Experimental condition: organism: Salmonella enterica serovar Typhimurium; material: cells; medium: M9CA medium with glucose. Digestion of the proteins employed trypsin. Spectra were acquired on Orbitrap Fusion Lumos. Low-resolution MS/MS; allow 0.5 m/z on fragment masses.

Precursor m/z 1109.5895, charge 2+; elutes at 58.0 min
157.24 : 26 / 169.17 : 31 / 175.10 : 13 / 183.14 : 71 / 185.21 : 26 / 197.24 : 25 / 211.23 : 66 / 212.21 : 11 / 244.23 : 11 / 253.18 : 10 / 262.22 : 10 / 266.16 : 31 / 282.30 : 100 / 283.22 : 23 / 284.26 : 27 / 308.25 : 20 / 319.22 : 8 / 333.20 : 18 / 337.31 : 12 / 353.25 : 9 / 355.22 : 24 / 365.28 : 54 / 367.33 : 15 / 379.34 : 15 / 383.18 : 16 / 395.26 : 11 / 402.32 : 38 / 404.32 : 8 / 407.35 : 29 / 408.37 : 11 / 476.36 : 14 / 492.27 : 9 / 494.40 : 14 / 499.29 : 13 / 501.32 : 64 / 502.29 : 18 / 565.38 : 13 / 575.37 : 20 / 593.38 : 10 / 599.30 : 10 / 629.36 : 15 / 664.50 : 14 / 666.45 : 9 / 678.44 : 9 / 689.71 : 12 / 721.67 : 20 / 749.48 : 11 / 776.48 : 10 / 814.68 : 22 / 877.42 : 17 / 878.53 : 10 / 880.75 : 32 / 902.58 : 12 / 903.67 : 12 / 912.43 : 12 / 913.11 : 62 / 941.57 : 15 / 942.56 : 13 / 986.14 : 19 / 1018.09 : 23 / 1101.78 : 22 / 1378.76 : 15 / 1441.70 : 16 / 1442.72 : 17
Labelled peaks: 282.30 b3, 501.32 y5, 157.24 a2, 185.21 b2, 814.68 y15++, 721.67 y13++, 333.20 y3, 502.29 y5 isotope, 1442.72 b14, 1441.70 y13, 629.36 y6, 367.33 a4, 912.43 y17++, 244.23 y2-H2O, 749.48 a8, 395.26 b4, 262.22 y2, 776.48 y7, 678.44 b7, 492.27 b5, 404.32 y4
Peptide call: ALPLPVSVPSHC[Carbamidomethyl]ALM[Oxidation]KPAADK, very high, 99%
Modifications: carbamidomethylation on C12 and oxidation on M15; Error: -0.2 ppm; Bond coverage: 13 of 20; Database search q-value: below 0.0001; Neutral mass: 2217.164 Da